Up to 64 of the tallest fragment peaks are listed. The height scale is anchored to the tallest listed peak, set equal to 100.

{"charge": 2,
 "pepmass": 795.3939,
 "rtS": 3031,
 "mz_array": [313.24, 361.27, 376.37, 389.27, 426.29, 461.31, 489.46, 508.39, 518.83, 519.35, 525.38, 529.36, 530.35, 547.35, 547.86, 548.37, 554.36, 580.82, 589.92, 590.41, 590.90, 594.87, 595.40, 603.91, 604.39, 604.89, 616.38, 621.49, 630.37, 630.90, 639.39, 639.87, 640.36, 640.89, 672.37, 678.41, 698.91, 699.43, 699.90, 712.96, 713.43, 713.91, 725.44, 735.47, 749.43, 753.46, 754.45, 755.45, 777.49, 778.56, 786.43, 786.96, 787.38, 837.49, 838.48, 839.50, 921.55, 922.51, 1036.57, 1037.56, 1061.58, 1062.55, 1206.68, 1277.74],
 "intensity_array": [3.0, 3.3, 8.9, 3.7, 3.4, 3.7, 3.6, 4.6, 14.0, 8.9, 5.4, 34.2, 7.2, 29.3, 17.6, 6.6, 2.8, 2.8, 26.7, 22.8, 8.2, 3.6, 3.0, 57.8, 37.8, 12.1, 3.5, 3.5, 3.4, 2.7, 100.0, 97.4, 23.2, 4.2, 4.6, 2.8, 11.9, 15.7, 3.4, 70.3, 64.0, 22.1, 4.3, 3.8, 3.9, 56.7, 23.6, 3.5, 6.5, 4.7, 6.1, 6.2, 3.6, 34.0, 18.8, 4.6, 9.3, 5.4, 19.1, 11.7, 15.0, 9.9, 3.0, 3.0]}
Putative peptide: (tmt)-SPDSHPADGIAFF
Confidence: 0.99
Precursor error: +0.5 ppm
Share of listed intensity explained: 53%
Backbone bonds with an ion: 9 of 12
Precursor neutral mass: 1588.773 Da
Residues whose order the peaks leave open: S1-D3, P6-A7
Fragment assignments:
313.24 → y2
518.83 → b8(2+)
529.36 → b3
530.35 → b3 isotope
547.35 → b9(2+)
554.36 → y5
603.91 → b10(2+)
616.38 → b4
639.39 → b11(2+)
712.96 → b12(2+)
725.44 → a5
735.47 → b5-H2O
753.46 → b5
754.45 → b5 isotope
786.43 → parent-H2O(2+)
837.49 → y8
838.48 → y8 isotope
921.55 → b7
922.51 → b7 isotope
1036.57 → b8
1037.56 → b8 isotope
1061.58 → y10
1062.55 → y10 isotope
1206.68 → b10
1277.74 → b11

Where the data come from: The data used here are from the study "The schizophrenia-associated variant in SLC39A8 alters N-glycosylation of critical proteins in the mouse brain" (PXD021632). Recorded for this sample: organism: Mus musculus; material: cerebral cortex; time: adult; extract: N-glycopeptides (HILIC and multi-lectin enrichment, PNGase F deglycosylated); fraction: 11. Protease for the digest: trypsin. MS/MS on Orbitrap Fusion Lumos, fragmentation by CID. Fragment m/z values are accurate only to about 0.5.